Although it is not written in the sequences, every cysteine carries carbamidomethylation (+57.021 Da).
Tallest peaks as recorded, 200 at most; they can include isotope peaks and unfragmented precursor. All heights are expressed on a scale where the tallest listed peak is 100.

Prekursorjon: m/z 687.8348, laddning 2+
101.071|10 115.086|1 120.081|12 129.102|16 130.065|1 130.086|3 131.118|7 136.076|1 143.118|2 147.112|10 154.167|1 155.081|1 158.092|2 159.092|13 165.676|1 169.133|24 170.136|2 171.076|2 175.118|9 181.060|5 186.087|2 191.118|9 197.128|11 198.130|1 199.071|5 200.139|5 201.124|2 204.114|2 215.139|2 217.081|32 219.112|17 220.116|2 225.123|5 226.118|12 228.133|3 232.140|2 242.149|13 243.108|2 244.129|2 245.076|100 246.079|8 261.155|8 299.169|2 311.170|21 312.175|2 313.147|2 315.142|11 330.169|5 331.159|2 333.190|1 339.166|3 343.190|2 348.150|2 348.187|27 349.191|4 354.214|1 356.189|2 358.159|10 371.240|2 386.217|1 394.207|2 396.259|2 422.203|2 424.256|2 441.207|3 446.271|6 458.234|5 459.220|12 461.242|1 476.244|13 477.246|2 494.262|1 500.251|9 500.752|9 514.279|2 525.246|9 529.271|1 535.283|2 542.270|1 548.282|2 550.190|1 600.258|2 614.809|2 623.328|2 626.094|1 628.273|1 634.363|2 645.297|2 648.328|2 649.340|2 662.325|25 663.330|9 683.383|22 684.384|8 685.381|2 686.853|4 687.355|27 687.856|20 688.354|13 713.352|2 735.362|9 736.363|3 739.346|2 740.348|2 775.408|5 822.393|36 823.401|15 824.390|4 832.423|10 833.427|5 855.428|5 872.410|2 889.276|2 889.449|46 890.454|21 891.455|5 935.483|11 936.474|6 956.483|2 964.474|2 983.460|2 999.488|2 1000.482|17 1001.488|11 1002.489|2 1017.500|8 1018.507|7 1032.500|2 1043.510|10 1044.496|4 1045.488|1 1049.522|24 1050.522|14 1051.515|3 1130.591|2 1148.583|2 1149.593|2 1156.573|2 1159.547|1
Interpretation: DEIQGGIWQSNK
Certainty: very high
Elemental formula: C59H91N17O21
Calculated mass: 1373.6575 Da
Bonds covered: 10 of 11
Precursor neutral mass: 1373.655 Da
Order taken from the database: D1-E2
Fragment ions: y1 (147.112), y2 (261.155), y3 (348.187), y4 (476.244), y5 (662.325), y6 (775.408), y7 (832.423), y8 (889.449), y9 (1017.500), y10 (1130.591), b2 (245.076), b3 (358.159), b6 (600.258), y1-H2O (129.102), y1-NH3 (130.086), y2-NH3 (244.129), y3-NH3 (331.159), y4-H2O (458.234), y4-NH3 (459.220), y5-NH3 (645.297), y9-H2O (999.488), y9-NH3 (1000.482), y9-H2O^2+ (500.251), a2 (217.081), QG-CO internal (158.092), QG internal (186.087), GGI internal (228.133), IQ internal (242.149), QGG internal (243.108), IQG internal (299.169), WQ internal (315.142), IQGG internal (356.189), immonium Q (101.071), immonium W (159.092), b2 M+1 (246.079), y3 M+1 (349.191), y4 M+1 (477.246), y9-H2O^2+ M+1 (500.752), y5 M+1 (663.330), y7 M+1 (833.427), y8 M+1 (890.454), y8 M+2 (891.455), y9-NH3 M+1 (1001.488), y9-NH3 M+2 (1002.489), y9 M+1 (1018.507)

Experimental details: Species of origin: Homo sapiens. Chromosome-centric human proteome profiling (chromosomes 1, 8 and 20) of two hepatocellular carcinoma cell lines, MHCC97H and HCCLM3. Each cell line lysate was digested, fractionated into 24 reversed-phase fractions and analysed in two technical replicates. The sample: run type: fraction series; strain: MHCC97H; material: cells; health: hepatocellular carcinoma; method: Q Exactive, data-dependent LC-MS/MS. Precursors were fragmented using HCD.